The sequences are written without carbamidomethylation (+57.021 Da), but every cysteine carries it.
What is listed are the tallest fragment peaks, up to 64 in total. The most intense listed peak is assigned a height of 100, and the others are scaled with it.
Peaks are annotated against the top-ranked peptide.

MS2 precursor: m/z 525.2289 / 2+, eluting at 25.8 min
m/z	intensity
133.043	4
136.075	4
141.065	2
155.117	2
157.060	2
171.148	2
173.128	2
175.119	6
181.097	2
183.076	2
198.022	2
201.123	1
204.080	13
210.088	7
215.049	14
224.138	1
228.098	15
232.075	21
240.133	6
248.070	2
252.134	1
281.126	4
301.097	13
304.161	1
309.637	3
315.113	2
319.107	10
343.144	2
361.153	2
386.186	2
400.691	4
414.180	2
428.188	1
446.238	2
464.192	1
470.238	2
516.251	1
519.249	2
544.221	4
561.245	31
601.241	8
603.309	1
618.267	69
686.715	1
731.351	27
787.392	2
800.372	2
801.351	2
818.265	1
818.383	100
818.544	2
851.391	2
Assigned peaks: 175.119 y1, 304.161 y2, 464.192 y3, 561.245 y4, 281.126 y4 2+, 618.267 y5, 309.637 y5 2+, 731.351 y6, 818.383 y7, 232.075 b2, 319.107 b3, 544.221 y4-NH3, 601.241 y5-NH3, 800.372 y7-H2O, 801.351 y7-NH3, 400.691 y7-H2O 2+, 301.097 b3-H2O, 414.180 b4-H2O, 204.080 a2, 173.128 int. SL-CO, 201.123 int. SL, 248.070 int. CS, 315.113 int. GPC, 343.144 int. CSL-H2O, 361.153 int. CSL, 133.043 C(cam) immonium
Likeliest peptide: ACSLGPCER, confident, 99%
Molecular formula: C40H68N14O15S2 | Calculated monoisotopic mass: 1048.4430 Da | Backbone bonds with an ion: 7 of 8 | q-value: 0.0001 | Protein: ADAMTS-like protein 4 (Adamtsl4, Q80T21) | Protein's organism: Mus musculus | Measured neutral mass: 1048.443 Da

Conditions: The biological source of the sample is Mus musculus. Enzyme: trypsin. Setup: Q Exactive, HCD.